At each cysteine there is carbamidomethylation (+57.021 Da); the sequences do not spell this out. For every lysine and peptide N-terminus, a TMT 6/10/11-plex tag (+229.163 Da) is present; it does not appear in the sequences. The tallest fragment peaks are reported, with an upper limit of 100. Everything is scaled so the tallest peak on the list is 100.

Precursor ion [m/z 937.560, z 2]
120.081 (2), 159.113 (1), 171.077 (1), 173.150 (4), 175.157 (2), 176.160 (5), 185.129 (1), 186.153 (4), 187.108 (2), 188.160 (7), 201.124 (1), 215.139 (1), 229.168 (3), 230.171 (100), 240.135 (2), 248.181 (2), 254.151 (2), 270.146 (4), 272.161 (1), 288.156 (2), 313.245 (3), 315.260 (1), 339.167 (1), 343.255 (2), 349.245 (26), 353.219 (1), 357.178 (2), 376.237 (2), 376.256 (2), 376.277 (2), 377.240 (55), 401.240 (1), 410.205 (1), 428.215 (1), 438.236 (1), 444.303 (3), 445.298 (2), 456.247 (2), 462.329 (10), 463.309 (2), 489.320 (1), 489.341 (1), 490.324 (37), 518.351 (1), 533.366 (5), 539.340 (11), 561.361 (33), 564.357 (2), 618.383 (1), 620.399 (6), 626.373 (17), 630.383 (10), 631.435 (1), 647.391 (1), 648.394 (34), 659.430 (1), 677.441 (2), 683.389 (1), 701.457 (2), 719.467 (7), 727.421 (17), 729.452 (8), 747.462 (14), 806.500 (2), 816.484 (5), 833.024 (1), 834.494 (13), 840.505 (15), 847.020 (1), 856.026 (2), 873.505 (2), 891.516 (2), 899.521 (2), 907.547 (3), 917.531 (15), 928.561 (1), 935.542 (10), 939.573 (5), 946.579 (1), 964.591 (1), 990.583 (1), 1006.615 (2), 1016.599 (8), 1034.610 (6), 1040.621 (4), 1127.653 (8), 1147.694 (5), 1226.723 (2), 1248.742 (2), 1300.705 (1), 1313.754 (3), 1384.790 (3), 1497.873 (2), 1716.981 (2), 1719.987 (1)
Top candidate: FLASVSTVLTSKY, 50%; or FIASVSTVLTSKY, 50%
I/L variants: identical fragment masses.
Matched peaks (first sequence): Imm-F 120.081, int SV-CO 159.113, int LA 185.129, int SV 187.108, int TV 201.124, int LT 215.139, intact tag 230.171, int LAS-H2O 254.151, int VST-H2O 270.146, int LAS 272.161, int VST 288.156, a1 349.245, b1 377.240, int STVL 401.240, int SK 445.298, a2 462.329, b2 490.324, a3 533.366, y2 539.340, b3 561.361, a4 620.399, y3 626.373, b4-H2O 630.383, b4 648.394, int LTSK 659.430, a5 719.467, y4 727.421, b5-H2O 729.452, b5 747.462, a6 806.500, b6-H2O 816.484, b6 834.494, y5 840.505, b12 2+ 847.020, a7 907.547, b7-H2O 917.531, precursor-H2O 2+ 928.561, b7 935.542, y6 939.573, a8 1006.615, b8-H2O 1016.599, b8 1034.610, y7 1040.621, y8 1127.653, b9 1147.694, y9 1226.723, b10 1248.742, y10 1313.754, y11 1384.790, y12 1497.873

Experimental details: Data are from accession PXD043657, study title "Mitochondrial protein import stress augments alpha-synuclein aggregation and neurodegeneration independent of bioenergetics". Organism: Mus musculus. Sample conditions: material: spinal cord, Triton X-100 insoluble fraction; extract: 0.5% Triton X-100 insoluble fraction. The peptides come from proteins digested with trypsin. Tandem mass spectra were obtained on Orbitrap Fusion Lumos.